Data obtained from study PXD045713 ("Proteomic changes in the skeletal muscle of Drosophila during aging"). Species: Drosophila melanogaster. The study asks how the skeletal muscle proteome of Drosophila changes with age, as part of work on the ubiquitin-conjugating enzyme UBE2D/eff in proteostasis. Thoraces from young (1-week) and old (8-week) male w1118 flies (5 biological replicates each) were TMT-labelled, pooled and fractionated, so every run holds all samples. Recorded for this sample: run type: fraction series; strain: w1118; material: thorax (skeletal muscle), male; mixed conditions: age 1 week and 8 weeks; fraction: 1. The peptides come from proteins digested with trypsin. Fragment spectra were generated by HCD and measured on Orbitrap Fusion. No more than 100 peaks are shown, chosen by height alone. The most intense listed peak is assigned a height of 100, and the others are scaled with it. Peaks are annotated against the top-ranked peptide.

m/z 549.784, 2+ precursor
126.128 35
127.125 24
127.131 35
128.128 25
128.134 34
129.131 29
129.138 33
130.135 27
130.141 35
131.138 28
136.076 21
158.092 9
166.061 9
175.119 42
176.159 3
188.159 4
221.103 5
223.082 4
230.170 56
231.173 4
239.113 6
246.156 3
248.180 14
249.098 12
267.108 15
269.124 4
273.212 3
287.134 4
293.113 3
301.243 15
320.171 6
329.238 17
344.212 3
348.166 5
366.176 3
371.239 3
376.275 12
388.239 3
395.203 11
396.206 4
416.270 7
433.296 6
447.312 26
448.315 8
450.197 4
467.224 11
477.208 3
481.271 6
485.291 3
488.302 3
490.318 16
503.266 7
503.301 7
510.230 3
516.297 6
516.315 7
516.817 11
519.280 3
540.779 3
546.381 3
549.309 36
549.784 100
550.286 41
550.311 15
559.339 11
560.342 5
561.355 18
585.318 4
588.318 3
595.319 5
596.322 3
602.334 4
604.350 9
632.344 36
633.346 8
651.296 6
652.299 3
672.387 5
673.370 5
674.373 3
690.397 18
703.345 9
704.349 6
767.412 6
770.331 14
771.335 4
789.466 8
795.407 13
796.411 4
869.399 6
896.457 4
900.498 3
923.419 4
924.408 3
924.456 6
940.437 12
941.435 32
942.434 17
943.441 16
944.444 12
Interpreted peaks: 126.128 reporter ion; 127.125 reporter ion; 127.131 reporter ion; 128.128 reporter ion; 128.134 reporter ion; 129.131 reporter ion; 129.138 reporter ion; 130.135 reporter ion; 130.141 reporter ion; 131.138 reporter ion; 136.076 immonium Y; 158.092 y1-NH3; 175.119 y1; 230.170 intact tag; 231.173 intact tag isotope; 287.134 y2-NH3; 301.243 a1; 329.238 b1; 416.270 b2; 450.197 y3-NH3; 467.224 y3; 485.291 b3-H2O; 503.301 b3; 540.779 precursor-H2O 2+; 549.784 precursor 2+; 550.286 precursor 2+ isotope; 604.350 a4; 632.344 b4; 633.346 b4 isotope; 767.412 a5; 770.331 y6; 771.335 y6 isotope; 795.407 b5; 796.411 b5 isotope; 896.457 a6; 924.456 b6
Ranking:
* [TMT6plex]-VSSEYER | 99%
Molecular formula: C44[13C]4H76N11[15N]O17
Calculated monoisotopic mass: 1097.5556 Da
Cleavages seen: 6 of 6
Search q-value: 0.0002
Protein match: LD23155p (Rbpn-5, Q9W2M0)
Residues: 416-422
Species: Drosophila melanogaster
Order not fixed by the main ion series: none